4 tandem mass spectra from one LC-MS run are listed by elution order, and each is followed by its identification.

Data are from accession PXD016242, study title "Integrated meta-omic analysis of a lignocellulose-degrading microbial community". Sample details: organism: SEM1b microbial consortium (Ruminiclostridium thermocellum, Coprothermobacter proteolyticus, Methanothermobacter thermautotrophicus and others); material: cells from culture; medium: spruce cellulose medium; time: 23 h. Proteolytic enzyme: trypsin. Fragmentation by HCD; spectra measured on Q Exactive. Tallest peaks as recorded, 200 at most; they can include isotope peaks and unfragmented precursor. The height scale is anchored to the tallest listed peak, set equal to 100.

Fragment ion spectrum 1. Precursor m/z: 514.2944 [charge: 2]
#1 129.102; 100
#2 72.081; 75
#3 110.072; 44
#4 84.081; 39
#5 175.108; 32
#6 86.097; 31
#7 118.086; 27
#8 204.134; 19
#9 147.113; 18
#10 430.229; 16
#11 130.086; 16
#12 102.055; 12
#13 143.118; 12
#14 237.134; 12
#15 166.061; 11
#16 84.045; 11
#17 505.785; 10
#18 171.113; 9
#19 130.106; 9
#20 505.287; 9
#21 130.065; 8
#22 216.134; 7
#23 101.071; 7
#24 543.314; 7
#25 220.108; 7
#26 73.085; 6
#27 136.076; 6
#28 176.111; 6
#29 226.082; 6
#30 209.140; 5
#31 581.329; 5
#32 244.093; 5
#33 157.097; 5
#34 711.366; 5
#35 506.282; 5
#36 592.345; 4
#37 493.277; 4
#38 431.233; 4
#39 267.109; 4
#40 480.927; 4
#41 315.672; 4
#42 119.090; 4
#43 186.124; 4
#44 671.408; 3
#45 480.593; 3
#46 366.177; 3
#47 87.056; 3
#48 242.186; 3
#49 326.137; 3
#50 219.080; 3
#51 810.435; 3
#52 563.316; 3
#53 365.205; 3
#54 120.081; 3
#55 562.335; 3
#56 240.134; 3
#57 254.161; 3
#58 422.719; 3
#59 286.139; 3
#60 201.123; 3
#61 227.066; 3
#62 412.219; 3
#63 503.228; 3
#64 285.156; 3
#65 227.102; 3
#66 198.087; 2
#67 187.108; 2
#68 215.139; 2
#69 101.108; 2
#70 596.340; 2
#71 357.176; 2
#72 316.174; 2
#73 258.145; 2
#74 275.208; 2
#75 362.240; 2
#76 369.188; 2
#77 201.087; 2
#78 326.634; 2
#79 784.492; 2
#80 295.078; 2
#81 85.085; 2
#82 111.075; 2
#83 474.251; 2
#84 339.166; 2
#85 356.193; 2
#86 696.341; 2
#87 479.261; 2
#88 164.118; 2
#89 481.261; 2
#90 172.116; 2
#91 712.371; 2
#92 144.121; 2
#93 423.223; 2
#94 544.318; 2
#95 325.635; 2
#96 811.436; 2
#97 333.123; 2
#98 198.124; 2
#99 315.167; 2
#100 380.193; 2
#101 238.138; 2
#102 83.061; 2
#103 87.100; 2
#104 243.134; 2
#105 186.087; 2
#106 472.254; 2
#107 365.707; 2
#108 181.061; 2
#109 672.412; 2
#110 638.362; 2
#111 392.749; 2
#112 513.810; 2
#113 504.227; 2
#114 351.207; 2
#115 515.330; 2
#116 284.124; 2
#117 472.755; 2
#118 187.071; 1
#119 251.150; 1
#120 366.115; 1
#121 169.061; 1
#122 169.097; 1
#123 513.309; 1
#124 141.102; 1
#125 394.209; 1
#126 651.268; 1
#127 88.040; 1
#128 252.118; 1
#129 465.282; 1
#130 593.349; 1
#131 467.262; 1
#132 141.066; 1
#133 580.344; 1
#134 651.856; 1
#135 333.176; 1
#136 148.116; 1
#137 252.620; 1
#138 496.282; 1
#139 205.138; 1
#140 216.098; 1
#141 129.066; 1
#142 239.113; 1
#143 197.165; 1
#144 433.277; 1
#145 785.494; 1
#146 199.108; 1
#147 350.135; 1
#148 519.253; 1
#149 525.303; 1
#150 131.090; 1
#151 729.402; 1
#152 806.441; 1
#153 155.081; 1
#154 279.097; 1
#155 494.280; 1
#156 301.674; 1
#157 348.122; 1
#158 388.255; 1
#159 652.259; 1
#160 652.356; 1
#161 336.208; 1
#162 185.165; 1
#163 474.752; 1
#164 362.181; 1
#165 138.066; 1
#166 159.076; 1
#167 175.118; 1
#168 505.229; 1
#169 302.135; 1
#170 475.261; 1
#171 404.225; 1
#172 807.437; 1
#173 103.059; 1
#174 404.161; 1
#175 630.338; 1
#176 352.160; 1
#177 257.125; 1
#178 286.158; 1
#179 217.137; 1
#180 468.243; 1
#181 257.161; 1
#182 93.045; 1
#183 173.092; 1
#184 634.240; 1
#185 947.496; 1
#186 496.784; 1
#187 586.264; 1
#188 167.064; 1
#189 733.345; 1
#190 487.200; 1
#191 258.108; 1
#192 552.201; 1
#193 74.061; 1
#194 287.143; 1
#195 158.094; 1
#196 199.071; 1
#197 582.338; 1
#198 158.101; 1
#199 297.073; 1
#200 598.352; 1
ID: QDIKLPEGK 99%
Mods: none
Precursor mass error: +3.2 ppm
Organism: Acetivibrio thermocellus
Observed mass: 1026.574 Da
Order not fixed by the main ion series: Q1-D2
What each peak is:
y1-H2O	129.10
imm. K-NH3	84.08
imm. L/I	86.10
y2	204.13
y1	147.11
y4	430.23
y1-NH3	130.09
imm. E	102.06
imm. E-H2O	84.05
precursor-NH3(2+)	505.79
y1-H2O isotope	130.11
precursor-H2O(2+)	505.29
a1	101.07
y5	543.31
b2-H2O	226.08
b5-NH3	581.33
b2	244.09
precursor-NH3(2+) isotope	506.28
y4 isotope	431.23
y2-H2O	186.12
y6	671.41
b2-NH3	227.07
y4-H2O	412.22
y2-NH3	187.11
imm. K	101.11
b3	357.18
y7	784.49
imm. K-NH3 isotope	85.09
b3-H2O	339.17
y5 isotope	544.32
y3-H2O	315.17
imm. L/I isotope	87.10
y6 isotope	672.41
y7(2+)	392.75
internal PEG	284.12
imm. D	88.04
b4-H2O	467.26
b5-H2O	580.34
y3	333.18
y1 isotope	148.12
y2 isotope	205.14
a2	216.10
y7 isotope	785.49
y5-H2O	525.30
y1-NH3 isotope	131.09
b7-H2O	806.44
y6(2+)	336.21
b7-H2O isotope	807.44
imm. E isotope	103.06
b4-NH3	468.24
b5	598.35

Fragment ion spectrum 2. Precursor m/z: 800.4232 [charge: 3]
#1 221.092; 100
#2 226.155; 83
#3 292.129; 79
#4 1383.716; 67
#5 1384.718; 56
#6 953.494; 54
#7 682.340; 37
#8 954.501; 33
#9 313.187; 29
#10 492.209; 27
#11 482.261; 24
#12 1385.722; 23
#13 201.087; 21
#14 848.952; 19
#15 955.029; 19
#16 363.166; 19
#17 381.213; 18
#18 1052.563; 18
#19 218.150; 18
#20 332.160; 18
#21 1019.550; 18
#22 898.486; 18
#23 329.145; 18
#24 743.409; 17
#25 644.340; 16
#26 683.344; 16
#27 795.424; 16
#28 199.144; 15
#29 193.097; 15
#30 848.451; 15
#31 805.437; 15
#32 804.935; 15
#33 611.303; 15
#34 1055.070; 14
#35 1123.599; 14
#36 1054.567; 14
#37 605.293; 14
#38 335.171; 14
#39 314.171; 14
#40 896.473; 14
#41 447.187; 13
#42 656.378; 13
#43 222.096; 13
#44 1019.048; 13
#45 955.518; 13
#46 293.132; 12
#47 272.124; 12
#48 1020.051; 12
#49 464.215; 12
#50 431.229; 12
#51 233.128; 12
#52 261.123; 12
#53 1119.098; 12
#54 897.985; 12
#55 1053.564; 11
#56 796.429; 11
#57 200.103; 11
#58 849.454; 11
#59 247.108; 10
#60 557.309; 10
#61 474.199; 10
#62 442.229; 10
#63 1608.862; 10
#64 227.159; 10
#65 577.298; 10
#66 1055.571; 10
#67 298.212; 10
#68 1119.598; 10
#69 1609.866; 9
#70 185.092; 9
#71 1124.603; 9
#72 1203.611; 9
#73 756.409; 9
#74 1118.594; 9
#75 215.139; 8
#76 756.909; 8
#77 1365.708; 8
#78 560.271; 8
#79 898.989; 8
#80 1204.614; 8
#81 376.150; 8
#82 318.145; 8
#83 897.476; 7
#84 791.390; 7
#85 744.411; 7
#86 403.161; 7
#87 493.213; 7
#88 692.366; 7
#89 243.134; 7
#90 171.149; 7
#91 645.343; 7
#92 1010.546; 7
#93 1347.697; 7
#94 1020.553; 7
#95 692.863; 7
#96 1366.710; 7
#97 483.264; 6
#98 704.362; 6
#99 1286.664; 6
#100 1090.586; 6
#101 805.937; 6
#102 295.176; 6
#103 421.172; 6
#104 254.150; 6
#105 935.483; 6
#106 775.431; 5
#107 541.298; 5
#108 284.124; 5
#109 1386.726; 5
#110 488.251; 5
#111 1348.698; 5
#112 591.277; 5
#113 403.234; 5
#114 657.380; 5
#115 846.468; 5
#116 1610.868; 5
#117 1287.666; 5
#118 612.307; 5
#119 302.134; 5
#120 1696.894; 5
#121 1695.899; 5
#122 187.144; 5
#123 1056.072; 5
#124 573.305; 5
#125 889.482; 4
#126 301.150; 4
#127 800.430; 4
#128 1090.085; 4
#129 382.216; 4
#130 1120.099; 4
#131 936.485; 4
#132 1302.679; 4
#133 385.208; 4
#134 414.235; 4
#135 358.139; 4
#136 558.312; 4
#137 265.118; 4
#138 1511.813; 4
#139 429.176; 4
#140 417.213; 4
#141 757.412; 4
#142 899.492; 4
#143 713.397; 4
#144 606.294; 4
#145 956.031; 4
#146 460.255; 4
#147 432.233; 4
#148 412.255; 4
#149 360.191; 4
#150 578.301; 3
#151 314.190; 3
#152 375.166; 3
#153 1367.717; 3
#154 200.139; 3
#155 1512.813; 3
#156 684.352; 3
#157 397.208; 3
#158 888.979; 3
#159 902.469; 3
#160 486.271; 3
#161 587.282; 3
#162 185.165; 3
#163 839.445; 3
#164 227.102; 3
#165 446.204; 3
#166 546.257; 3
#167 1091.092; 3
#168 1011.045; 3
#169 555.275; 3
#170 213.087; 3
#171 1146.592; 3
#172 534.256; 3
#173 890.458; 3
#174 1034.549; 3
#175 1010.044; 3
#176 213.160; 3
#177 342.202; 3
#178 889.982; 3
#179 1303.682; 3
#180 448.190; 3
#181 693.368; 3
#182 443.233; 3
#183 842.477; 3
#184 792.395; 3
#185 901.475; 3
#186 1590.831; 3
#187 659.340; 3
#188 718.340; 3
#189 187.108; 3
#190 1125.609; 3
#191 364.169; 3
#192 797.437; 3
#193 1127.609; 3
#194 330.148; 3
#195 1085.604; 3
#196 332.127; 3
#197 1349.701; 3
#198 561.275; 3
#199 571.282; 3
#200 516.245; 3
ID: YGAAEIVSPKPYAVGTIAETYAK 99%
Mods: none
Precursor mass error: +2.4 ppm
Organism: Coprothermobacter proteolyticus
Observed mass: 2398.248 Da
Order not fixed by the main ion series: A22-K23
What each peak is:
b2	221.09
internal PK	226.16
b3	292.13
y13	1383.72
y13 isotope	1384.72
y9	953.49
y6	682.34
y9 isotope	954.50
internal SPK	313.19
b5	492.21
y4	482.26
y13 2nd isotope	1385.72
internal AE	201.09
y16(2+) isotope	848.95
b4	363.17
y3	381.21
y10	1052.56
y2	218.15
internal PYA	332.16
y19(2+) isotope	1019.55
y17(2+) isotope	898.49
internal GAAE	329.15
y6 isotope	683.34
y7	795.42
a2	193.10
y16(2+)	848.45
y15(2+) isotope	805.44
y15(2+)	804.94
y5	611.30
y20(2+) isotope	1055.07
y11	1123.60
y20(2+)	1054.57
b6	605.29
a4	335.17
internal AEI	314.17
y8	896.47
internal PKPYAV	656.38
b2 isotope	222.10
y19(2+)	1019.05
b3 isotope	293.13
internal AAE	272.12
y19(2+) 2nd isotope	1020.05
a5	464.22
internal PYAV	431.23
internal PY-CO	233.13
internal PY	261.12
y22(2+) isotope	1119.10
y17(2+)	897.99
y10 isotope	1053.56
y7 isotope	796.43
internal GAA	200.10
y16(2+) 2nd isotope	849.45
internal TY-H2O	247.11
internal PKPYA	557.31
b5-H2O	474.20
y15	1608.86
internal PK isotope	227.16
a6	577.30
y20(2+) 2nd isotope	1055.57
y22(2+) 2nd isotope	1119.60
y15 isotope	1609.87
internal SP	185.09
y11 isotope	1124.60
y14(2+)	756.41
y22(2+)	1118.59
internal TI	215.14
y14(2+) isotope	756.91
y13-H2O	1365.71
y17(2+) 2nd isotope	898.99
y8 isotope	897.48
b8	791.39
b5 isotope	493.21
y13(2+)	692.37
internal EI	243.13
b13	1347.70
y19(2+) 3rd isotope	1020.55
y13(2+) isotope	692.86
y13-H2O isotope	1366.71
y4 isotope	483.26
b7	704.36
y12	1286.66
y21(2+) isotope	1090.59
y15(2+) 2nd isotope	805.94
internal SPK-H2O	295.18
y9-H2O	935.48
internal AET-H2O	284.12
y13 3rd isotope	1386.73
internal PYAVG	488.25
b13 isotope	1348.70
internal PKPYAV isotope	657.38
y15 2nd isotope	1610.87
y12 isotope	1287.67
y5 isotope	612.31
internal AET	302.13
y16 isotope	1696.89
y16	1695.90
internal TI-CO	187.14
y20(2+) 3rd isotope	1056.07
y17-H2O(2+) isotope	889.48
y21(2+)	1090.09
y3 isotope	382.22
y22(2+) 3rd isotope	1120.10
y9-H2O isotope	936.49
internal AAEI	385.21
internal PKPYA isotope	558.31
internal TY	265.12
y14	1511.81
y14(2+) 2nd isotope	757.41
y17(2+) 3rd isotope	899.49
b6 isotope	606.29
internal KPYA	460.26
internal PYAV isotope	432.23
internal VSPK	412.26
a6 isotope	578.30
internal SPK isotope	314.19
y13-H2O 2nd isotope	1367.72
y2-H2O	200.14
y14 isotope	1512.81
y6 2nd isotope	684.35
y17-H2O(2+)	888.98
internal PKPY	486.27
b6-H2O	587.28
internal IV-CO	185.17
y16-H2O(2+)	839.45
y21(2+) 2nd isotope	1091.09
y10-H2O	1034.55
internal IV	213.16
internal EIV	342.20
y17-H2O(2+) 2nd isotope	889.98
y13(2+) 2nd isotope	693.37
b8 isotope	792.40
internal VS	187.11
y11 2nd isotope	1125.61
b4 isotope	364.17
y7 2nd isotope	797.44
internal GAAE isotope	330.15
b13 2nd isotope	1349.70

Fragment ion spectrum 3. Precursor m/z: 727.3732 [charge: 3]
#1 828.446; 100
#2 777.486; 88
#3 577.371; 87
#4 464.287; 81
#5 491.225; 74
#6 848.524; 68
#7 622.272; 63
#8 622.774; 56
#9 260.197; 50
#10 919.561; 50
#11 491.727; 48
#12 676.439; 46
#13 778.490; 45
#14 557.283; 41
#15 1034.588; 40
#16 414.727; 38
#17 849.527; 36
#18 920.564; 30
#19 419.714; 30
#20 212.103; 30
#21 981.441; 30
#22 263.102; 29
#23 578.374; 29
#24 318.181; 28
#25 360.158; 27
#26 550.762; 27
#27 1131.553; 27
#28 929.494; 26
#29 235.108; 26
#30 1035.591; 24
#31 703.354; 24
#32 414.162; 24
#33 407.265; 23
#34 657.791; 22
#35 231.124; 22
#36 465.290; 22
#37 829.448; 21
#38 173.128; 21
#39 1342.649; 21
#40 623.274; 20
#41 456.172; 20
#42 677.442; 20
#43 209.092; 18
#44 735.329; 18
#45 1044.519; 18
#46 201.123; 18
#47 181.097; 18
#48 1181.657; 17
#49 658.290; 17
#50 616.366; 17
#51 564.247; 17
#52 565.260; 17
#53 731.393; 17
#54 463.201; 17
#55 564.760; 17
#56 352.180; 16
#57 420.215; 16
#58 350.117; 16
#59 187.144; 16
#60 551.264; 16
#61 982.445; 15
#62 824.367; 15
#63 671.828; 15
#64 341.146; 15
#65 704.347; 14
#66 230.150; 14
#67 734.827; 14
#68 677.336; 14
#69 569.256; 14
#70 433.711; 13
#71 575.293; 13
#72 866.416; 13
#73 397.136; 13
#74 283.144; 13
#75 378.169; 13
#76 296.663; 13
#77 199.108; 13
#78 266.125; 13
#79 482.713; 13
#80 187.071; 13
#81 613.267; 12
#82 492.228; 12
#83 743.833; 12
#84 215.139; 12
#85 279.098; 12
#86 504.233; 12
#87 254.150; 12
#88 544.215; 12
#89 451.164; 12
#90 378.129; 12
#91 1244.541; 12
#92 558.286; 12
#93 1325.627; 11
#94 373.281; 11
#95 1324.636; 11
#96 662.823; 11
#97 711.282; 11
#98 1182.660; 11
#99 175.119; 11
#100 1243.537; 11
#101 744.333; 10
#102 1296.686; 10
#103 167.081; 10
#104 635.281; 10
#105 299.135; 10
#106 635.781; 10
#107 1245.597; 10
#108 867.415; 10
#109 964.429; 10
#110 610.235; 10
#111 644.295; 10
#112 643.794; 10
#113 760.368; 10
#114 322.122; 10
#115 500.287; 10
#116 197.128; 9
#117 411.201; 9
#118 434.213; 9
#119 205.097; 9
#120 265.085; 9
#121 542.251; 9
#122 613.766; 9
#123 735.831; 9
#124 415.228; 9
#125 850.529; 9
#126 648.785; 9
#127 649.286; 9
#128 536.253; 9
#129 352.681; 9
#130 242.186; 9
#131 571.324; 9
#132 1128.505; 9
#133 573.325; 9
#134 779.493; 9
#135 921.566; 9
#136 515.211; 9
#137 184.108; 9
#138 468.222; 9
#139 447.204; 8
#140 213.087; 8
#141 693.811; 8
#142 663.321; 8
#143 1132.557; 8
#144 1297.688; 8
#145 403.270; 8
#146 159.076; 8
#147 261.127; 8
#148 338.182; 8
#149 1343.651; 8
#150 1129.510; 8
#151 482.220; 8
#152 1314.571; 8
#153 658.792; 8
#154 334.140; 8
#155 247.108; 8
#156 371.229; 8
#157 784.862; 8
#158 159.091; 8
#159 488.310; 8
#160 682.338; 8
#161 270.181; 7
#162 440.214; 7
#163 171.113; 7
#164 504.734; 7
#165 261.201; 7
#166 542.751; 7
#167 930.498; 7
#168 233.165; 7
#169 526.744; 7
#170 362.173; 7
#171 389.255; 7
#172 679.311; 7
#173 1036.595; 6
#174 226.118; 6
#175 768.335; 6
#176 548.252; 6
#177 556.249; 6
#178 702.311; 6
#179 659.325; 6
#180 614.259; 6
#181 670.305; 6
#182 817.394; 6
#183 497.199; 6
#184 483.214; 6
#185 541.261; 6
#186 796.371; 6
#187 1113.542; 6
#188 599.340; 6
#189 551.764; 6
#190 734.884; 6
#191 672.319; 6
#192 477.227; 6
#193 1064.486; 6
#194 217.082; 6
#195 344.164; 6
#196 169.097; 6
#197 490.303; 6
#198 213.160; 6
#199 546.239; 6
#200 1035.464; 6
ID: EPTKHQYDFDAATVIGFLK 99%
Mods: none
Precursor mass error: +1.3 ppm
Organism: Thermoclostridium stercorarium
Observed mass: 2179.098 Da
Order not fixed by the main ion series: E1-Y7, L18-K19
What each peak is:
y7	777.49
y5	577.37
y4	464.29
b8-H2O(2+)	491.23
y8	848.52
b10-H2O(2+)	622.27
b10-H2O(2+) isotope	622.77
y2	260.20
y9	919.56
b8-H2O(2+) isotope	491.73
y6	676.44
y7 isotope	778.49
internal KHQY	557.28
y10	1034.59
y8 isotope	849.53
y9 isotope	920.56
b8-H2O	981.44
internal DF	263.10
y5 isotope	578.37
internal IGF	318.18
internal DF-CO	235.11
y10 isotope	1035.59
b6-H2O	703.35
y3	407.27
b11-H2O(2+)	657.79
y4 isotope	465.29
internal TV-CO	173.13
b10-H2O(2+) 2nd isotope	623.27
y6 isotope	677.44
b2-H2O	209.09
internal TV	201.12
y11	1181.66
b11-H2O(2+) isotope	658.29
b9-H2O(2+) isotope	565.26
b9-H2O(2+)	564.76
b6-H2O(2+)	352.18
b8-H2O isotope	982.45
internal TK	230.15
b7-H2O(2+)	433.71
b5-H2O	575.29
b7-H2O	866.42
a2	199.11
internal HQ	266.13
internal DA	187.07
b8-H2O(2+) 2nd isotope	492.23
b13-H2O(2+)	743.83
internal YD	279.10
internal HQYD	544.22
internal DFD	378.13
b10-H2O isotope	1244.54
internal KHQY isotope	558.29
y11 isotope	1182.66
b10-H2O	1243.54
b13-H2O(2+) isotope	744.33
y12	1296.69
b7-H2O isotope	867.42
b7-H2O(2+) isotope	434.21
internal GF	205.10
y8 2nd isotope	850.53
b6-H2O(2+) isotope	352.68
y2-H2O	242.19
b9-H2O	1128.51
y7 2nd isotope	779.49
y9 2nd isotope	921.57
y12 isotope	1297.69
internal DA-CO	159.08
b9-H2O isotope	1129.51
b11-H2O	1314.57
b11-H2O(2+) 2nd isotope	658.79
internal FDA	334.14
internal TVIG	371.23
internal VIG	270.18
internal IG	171.11
y2 isotope	261.20
y3-H2O	389.26
y10 2nd isotope	1036.60
b12(2+)	702.31
internal VI	213.16

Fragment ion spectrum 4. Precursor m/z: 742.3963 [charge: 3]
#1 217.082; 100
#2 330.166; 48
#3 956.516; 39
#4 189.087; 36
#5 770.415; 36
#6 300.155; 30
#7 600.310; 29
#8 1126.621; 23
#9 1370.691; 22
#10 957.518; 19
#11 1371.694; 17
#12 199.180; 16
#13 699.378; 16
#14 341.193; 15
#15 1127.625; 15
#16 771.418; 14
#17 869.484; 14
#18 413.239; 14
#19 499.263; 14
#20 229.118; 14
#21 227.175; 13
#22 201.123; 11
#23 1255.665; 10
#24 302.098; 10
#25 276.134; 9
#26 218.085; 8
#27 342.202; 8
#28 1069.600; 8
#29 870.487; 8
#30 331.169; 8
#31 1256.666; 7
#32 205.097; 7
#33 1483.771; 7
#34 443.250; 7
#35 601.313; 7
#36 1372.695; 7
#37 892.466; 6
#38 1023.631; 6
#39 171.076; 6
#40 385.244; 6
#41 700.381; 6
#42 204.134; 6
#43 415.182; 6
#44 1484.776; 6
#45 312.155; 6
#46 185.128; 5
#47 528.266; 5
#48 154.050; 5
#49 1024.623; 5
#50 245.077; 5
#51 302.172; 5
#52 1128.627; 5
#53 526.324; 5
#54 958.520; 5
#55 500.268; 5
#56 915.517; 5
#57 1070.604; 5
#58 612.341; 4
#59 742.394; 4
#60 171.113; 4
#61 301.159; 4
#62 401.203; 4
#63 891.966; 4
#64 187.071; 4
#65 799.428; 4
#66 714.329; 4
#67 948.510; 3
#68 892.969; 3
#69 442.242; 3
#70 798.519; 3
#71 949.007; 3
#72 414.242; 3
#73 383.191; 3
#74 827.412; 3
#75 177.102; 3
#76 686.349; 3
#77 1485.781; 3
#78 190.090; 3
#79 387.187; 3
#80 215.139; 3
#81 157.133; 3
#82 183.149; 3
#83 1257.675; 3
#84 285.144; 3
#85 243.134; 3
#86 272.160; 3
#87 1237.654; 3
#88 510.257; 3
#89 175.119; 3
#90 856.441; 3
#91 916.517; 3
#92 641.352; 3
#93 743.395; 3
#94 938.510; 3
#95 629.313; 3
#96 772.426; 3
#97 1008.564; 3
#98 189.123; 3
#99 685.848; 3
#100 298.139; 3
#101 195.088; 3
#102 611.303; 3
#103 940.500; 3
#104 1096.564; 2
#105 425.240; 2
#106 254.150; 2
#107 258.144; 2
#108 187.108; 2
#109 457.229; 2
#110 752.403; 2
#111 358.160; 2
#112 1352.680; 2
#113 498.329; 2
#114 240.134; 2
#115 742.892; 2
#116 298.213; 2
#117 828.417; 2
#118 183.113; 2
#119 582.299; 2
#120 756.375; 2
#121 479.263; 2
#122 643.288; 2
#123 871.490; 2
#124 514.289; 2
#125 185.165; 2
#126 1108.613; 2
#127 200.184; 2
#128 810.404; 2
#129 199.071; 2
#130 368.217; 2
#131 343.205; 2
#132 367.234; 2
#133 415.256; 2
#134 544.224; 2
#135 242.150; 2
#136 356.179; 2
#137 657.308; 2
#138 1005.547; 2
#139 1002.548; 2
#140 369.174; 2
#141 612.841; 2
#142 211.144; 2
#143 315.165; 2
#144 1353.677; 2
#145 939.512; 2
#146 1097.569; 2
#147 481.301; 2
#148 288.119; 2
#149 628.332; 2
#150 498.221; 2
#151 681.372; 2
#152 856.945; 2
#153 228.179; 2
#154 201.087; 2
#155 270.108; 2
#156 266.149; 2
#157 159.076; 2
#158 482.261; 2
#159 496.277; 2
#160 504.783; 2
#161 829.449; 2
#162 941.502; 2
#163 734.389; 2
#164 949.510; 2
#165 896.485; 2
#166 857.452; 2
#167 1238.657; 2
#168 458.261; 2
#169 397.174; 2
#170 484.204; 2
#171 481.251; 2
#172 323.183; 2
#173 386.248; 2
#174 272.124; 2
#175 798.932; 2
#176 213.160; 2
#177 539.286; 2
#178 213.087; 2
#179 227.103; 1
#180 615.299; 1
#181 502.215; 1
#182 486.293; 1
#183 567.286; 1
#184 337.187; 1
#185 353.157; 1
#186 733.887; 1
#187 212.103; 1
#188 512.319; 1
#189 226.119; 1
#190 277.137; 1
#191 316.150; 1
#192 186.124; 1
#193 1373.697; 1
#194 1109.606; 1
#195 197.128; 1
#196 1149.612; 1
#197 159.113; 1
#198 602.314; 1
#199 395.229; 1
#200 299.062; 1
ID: SEILADLLDEGLSVAVTGTHGK 99%
Mods: none
Precursor mass error: +3.8 ppm
Organism: Coprothermobacter proteolyticus
Observed mass: 2224.167 Da
Order not fixed by the main ion series: S1-E2, G21-K22
What each peak is:
b2	217.08
b3	330.17
y10	956.52
a2	189.09
y8	770.42
internal LAD	300.16
y6	600.31
y12	1126.62
y14	1370.69
y10 isotope	957.52
y14 isotope	1371.69
internal IL-CO	199.18
y7	699.38
y3	341.19
y12 isotope	1127.63
y8 isotope	771.42
y9	869.48
internal ILAD	413.24
y5	499.26
internal DL	229.12
internal IL	227.18
internal LS	201.12
y13	1255.67
internal DEG	302.10
b2 isotope	218.09
internal DLL	342.20
y11	1069.60
y9 isotope	870.49
b3 isotope	331.17
y13 isotope	1256.67
y15	1483.77
b4	443.25
y6 isotope	601.31
y14 2nd isotope	1372.70
y18(2+) isotope	892.47
y7 isotope	700.38
y2	204.13
internal LDEG	415.18
y15 isotope	1484.78
b3-H2O	312.16
internal LA	185.13
internal DE	245.08
a3	302.17
y12 2nd isotope	1128.63
y10 2nd isotope	958.52
y5 isotope	500.27
y11 isotope	1070.60
precursor(3+)	742.39
internal GL	171.11
internal LAD isotope	301.16
y18(2+)	891.97
internal AD	187.07
y19(2+)	948.51
y18(2+) 2nd isotope	892.97
y4	442.24
y19(2+) isotope	949.01
internal ILAD isotope	414.24
y14(2+) isotope	686.35
y15 2nd isotope	1485.78
a2 isotope	190.09
internal EGLS	387.19
internal EI-CO	215.14
internal LA-CO	157.13
y13 2nd isotope	1257.68
internal EI	243.13
internal AVT	272.16
y13-H2O	1237.65
y17(2+)	856.44
y10-H2O	938.51
b6	629.31
y8 2nd isotope	772.43
y14(2+)	685.85
internal HG	195.09
b6-H2O	611.30
b4-H2O	425.24
internal AVT-H2O	254.15
internal GLS	258.14
y2-NH3	187.11
internal DLLD	457.23
y8-H2O	752.40
internal LDE	358.16
y14-H2O	1352.68
internal GLS-H2O	240.13
internal ILA	298.21
internal LS-H2O	183.11
y6-H2O	582.30
y9 2nd isotope	871.49
b5	514.29
y12-H2O	1108.61
internal IL-CO isotope	200.18
b2-H2O	199.07
internal DLL isotope	343.21
a4	415.26
y14-H2O isotope	1353.68
y10-H2O isotope	939.51
y13(2+)	628.33
y7-H2O	681.37
y17(2+) isotope	856.95
internal IL isotope	228.18
internal TG	159.08
b5-H2O	496.28
y19(2+) 2nd isotope	949.51
y17(2+) 2nd isotope	857.45
y13-H2O isotope	1238.66
y5-H2O	481.25
y3-H2O	323.18
y16(2+)	798.93
a5	486.29
internal GTHG	353.16
y2-H2O	186.12
y14 3rd isotope	1373.70
y12-H2O isotope	1109.61
y6 2nd isotope	602.31